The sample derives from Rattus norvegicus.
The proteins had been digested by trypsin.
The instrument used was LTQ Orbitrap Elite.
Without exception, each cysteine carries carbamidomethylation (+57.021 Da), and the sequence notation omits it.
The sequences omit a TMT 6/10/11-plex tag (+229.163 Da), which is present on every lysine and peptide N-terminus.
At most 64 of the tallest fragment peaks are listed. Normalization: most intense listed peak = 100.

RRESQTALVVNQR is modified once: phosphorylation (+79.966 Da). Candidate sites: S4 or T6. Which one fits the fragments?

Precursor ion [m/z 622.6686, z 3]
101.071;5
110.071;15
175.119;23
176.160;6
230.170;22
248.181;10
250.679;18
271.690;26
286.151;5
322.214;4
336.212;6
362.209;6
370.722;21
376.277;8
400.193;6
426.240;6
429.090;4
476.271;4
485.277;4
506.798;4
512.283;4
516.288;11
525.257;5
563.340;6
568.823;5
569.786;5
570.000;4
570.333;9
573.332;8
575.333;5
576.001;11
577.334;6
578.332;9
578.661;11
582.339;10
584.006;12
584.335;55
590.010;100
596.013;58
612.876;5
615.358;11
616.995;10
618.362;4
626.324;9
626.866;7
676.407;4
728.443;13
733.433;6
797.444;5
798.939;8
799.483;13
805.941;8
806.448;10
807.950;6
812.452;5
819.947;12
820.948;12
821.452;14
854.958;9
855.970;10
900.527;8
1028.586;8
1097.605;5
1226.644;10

Supporting ion data: y8 at 900.527 and y9 at 1028.586. Fit: S4, not T6. S4 bears the modification, and the peptide is RRES[Phospho]QTALVVNQR.

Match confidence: confident, 99%
Annotation:
immonium Q 101.07
y1 175.12
tag ion 230.17
b2^2 271.69
y2-NH3 286.15
b3^2 336.21
b4-H3PO4^2 370.72
y3-NH3 400.19
b6-H3PO4^2 485.28
y4 516.29
b6-H2O^2 525.26
b7^2 569.79
b8-H3PO4^2 577.33
parent-H3PO4^3 590.01
y5 615.36
parent-NH3^3 617.00
b8^2 626.32
b9-H3PO4^2 626.87
b10-H3PO4^2 676.41
y6 728.44
b11-H3PO4^2 733.43
y7 799.48
y8 900.53
y9 1028.59
y10-H3PO4 1097.61
y11-H3PO4 1226.64